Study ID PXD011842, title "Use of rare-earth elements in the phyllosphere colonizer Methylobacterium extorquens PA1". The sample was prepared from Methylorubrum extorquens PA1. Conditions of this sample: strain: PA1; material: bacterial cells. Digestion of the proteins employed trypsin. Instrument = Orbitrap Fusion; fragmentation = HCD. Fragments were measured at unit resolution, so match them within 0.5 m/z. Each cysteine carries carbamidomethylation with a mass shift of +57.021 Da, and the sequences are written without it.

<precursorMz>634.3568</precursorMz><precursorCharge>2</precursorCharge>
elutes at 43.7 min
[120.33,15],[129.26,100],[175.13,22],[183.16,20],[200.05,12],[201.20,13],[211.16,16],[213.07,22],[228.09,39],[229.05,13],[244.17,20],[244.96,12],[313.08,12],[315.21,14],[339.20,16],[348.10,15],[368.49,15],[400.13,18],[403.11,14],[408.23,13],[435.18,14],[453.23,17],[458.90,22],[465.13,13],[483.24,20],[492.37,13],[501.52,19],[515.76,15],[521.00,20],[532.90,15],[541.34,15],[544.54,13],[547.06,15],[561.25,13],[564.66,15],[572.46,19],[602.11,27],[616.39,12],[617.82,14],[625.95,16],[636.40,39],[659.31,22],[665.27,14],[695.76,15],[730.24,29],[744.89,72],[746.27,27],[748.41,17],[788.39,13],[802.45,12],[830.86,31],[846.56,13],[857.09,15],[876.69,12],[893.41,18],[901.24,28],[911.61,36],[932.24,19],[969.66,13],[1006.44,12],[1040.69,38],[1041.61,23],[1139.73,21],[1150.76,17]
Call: KVEYLTVPYR
Confidence in the match: firm
Runners-up: none
Mods: none | Molecular formula: C60H94N14O16 | Monoisotopic mass: 1266.6972 Da | Mass error: +1.4 ppm | Bond coverage: 6 of 9 | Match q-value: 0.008
Fragment ions:
[120.33,15] n/a,[129.26,100] n/a,[175.13,22] y1,[183.16,20] n/a,[200.05,12] n/a,[201.20,13] n/a,[211.16,16] b2-NH3,[213.07,22] n/a,[228.09,39] b2,[229.05,13] n/a,[244.17,20] n/a,[244.96,12] n/a,[313.08,12] n/a,[315.21,14] n/a,[339.20,16] b3-H2O,[348.10,15] n/a,[368.49,15] n/a,[400.13,18] n/a,[403.11,14] n/a,[408.23,13] n/a,[435.18,14] y3,[453.23,17] n/a,[458.90,22] n/a,[465.13,13] n/a,[483.24,20] n/a,[492.37,13] a4,[501.52,19] n/a,[515.76,15] n/a,[521.00,20] y8^2,[532.90,15] n/a,[541.34,15] n/a,[544.54,13] n/a,[547.06,15] n/a,[561.25,13] n/a,[564.66,15] n/a,[572.46,19] n/a,[602.11,27] n/a,[616.39,12] b5-NH3,[617.82,14] n/a,[625.95,16] n/a,[636.40,39] n/a,[659.31,22] n/a,[665.27,14] n/a,[695.76,15] n/a,[730.24,29] n/a,[744.89,72] n/a,[746.27,27] n/a,[748.41,17] y6,[788.39,13] n/a,[802.45,12] n/a,[830.86,31] n/a,[846.56,13] n/a,[857.09,15] n/a,[876.69,12] n/a,[893.41,18] n/a,[901.24,28] n/a,[911.61,36] y7,[932.24,19] n/a,[969.66,13] n/a,[1006.44,12] n/a,[1040.69,38] y8,[1041.61,23] y8+i,[1139.73,21] y9,[1150.76,17] n/a